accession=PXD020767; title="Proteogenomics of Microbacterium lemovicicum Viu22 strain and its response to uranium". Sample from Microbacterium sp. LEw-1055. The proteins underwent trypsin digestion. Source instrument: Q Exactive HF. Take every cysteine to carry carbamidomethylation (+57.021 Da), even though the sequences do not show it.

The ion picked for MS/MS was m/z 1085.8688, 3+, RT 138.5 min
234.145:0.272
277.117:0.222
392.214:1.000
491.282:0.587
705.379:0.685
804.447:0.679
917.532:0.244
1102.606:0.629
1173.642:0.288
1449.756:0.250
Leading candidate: TADAADYSLGQELTVDGVFEAGQLVDVVGTSK
P(correct): 90%
Modified residues: none | Elemental formula: C141H223N35O53 | Bonds covered: 9 of 31 | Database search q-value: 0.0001 | Residues whose order the peaks leave open: T1-V18, F19-E20, G22-Q23, D26-V27, G29-T30, S31-K32
Interpreted peaks:
234.145:0.272 y2
277.117:0.222 FE internal
392.214:1.000 y4
491.282:0.587 y5
705.379:0.685 y7
804.447:0.679 y8
917.532:0.244 y9
1102.606:0.629 y11
1173.642:0.288 y12
1449.756:0.250 y14